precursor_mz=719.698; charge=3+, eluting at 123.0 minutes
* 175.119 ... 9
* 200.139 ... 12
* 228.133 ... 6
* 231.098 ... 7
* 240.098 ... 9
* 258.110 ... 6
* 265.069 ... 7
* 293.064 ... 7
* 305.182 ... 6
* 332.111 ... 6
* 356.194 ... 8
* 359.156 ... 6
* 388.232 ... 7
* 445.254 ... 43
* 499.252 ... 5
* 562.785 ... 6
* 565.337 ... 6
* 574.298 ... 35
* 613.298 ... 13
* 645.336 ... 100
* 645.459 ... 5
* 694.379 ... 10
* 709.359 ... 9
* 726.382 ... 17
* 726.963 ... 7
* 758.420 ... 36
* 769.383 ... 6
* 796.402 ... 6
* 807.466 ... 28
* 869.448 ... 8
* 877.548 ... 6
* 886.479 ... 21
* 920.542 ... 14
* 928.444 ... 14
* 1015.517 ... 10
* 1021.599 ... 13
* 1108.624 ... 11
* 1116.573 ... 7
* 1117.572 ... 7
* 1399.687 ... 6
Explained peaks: {"175.119": "y1", "200.139": "a2", "228.133": "b2", "231.098": "internal TE", "240.098": "internal QE-H2O", "258.110": "internal QE", "356.194": "b3", "359.156": "internal TEQ", "388.232": "y3", "445.254": "y4", "499.252": "internal LQQE", "574.298": "y5", "613.298": "b5", "645.336": "y6", "709.359": "b6-NH3", "726.382": "b6", "758.420": "y7", "869.448": "y8-NH3", "886.479": "y8", "928.444": "b8", "1015.517": "y9", "1116.573": "y10", "1117.572": "y10 iso1", "1399.687": "b12"}
First choice: NLQQEISDLTEQIAEGGK(+27.99)R, 0.90
Modified residues: formylation on K18; Backbone bonds with an ion: 14 of 18; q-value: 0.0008; Residues the ladder does not order: N1-L2, Q4-E5, S7-D8, G17-K18

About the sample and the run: The sample was taken from Sus scrofa. The sample: material: vocal fold; treatment: decellularized. Digestion protease: trypsin. Instrument = Orbitrap Fusion.